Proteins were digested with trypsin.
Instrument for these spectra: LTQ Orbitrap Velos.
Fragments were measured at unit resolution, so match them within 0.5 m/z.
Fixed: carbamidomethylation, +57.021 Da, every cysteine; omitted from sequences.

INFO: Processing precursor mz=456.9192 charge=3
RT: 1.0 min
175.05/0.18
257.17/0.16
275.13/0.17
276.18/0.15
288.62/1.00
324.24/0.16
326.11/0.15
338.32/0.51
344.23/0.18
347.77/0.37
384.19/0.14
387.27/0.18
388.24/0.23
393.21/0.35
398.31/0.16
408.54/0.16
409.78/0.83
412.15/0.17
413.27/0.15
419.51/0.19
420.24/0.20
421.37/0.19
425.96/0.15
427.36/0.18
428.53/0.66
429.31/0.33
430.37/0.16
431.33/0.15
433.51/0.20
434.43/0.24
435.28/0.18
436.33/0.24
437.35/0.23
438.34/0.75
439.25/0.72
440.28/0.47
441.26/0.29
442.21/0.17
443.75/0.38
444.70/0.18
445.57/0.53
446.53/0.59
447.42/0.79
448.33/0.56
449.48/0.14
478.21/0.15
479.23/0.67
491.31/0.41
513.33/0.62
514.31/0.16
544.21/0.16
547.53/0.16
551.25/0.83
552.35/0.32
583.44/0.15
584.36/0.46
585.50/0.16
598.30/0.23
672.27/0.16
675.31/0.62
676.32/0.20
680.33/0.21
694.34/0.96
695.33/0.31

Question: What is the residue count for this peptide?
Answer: Length: 12 residues.

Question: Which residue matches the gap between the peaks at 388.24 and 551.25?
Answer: Here the gap is 163.01, a match for tyrosine (Y) with its residue mass of 163.06.

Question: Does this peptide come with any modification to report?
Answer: Yes, report methylation on E7.

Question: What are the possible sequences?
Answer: HIEVPVE[Methyl]YIAGK (0.90)

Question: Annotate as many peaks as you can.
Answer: 288.62 -> b5²⁺, 694.34 -> y6, 551.25 -> y5, 409.78 -> b7²⁺, 479.23 -> b4, 675.31 -> b6, 445.57 -> y8²⁺, 338.32 -> b6²⁺, 491.31 -> b8²⁺, 347.77 -> y6²⁺, 552.35 -> y5 iso1, 695.33 -> y6 iso1, 388.24 -> y4, 676.32 -> b6 iso1, 275.13 -> y3, 583.44 -> b10²⁺

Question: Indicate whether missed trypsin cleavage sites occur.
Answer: No missed cleavages.

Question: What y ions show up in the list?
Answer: y3, y4, y5, y6 and y8.

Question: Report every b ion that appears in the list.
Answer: b4, b5, b6, b7, b8 and b10.

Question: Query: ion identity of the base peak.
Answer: The identity of the m/z 288.62 peak is b5²⁺: the first 5 residues (HIEVP), charge 2+.